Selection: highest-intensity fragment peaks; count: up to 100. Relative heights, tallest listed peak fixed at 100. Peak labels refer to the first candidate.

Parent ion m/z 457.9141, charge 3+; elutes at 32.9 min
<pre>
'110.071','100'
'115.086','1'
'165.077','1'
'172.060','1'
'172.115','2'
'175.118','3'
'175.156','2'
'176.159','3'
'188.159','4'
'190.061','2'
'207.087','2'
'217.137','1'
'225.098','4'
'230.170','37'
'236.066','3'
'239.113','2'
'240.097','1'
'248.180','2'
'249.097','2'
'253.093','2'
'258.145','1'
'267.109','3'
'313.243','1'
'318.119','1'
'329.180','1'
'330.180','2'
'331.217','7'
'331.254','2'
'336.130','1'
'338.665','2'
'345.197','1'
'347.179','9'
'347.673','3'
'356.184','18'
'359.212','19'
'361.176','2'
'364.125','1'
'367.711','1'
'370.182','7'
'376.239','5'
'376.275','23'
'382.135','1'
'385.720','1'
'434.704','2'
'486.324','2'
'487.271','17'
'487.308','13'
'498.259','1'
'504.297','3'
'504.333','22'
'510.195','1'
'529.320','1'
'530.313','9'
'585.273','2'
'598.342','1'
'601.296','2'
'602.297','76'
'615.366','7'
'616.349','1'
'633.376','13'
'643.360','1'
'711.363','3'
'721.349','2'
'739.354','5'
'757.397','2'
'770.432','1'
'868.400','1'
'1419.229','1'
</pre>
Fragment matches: [(376.275, "y1 +K(tmt)"), (504.333, "y2 +Q"), (633.376, "y3 +E"), (770.432, "y4 +H"), (385.720, "y4^2"), (359.212, "b1 +(tmt)-E"), (487.271, "b2 +Q"), (602.297, "b3 +D"), (739.354, "b4 +H"), (370.182, "b4^2"), (868.400, "b5 +E"), (434.704, "b5^2"), (486.324, "y2-H2O"), (487.308, "y2-NH3"), (615.366, "y3-H2O"), (616.349, "y3-NH3"), (498.259, "y6-H2O^2"), (585.273, "b3-NH3"), (721.349, "b4-H2O"), (361.176, "b4-H2O^2"), (331.217, "a1"), (711.363, "a4"), (225.098, "internal DH-CO"), (239.113, "internal HE-CO"), (249.097, "internal HE-H2O"), (253.093, "internal DH"), (267.109, "internal HE"), (364.125, "internal DHE-H2O"), (382.135, "internal DHE"), (510.195, "internal QDHE"), (110.071, "immonium H"), (230.170, "cleaved tag")]
Candidate sequences:
1. (tmt)-EQDHEQK(tmt) (near certain)
Molecular formula: C52[13C]8H96N14[15N]2O20
Cleavages seen: 6 of 6
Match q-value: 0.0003
Neutral mass: 1370.720 Da
Order not fixed by the main ion series: none

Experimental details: Source species: Homo sapiens. Four biliary tract cancer cell lines were treated with the LAT1-specific inhibitor JPH203 to examine changes in protein expression and phosphorylation signalling. Treated and control samples of each cell line were labelled with tandem mass tags and analysed as whole proteome and as IMAC-enriched phosphoproteome, each labelled set split into several fractions. Sample conditions: strain: KKU-100; material: biliary tract cancer cells; extract: whole proteome. Enzyme used for proteolysis: trypsin. These spectra were measured on Q Exactive.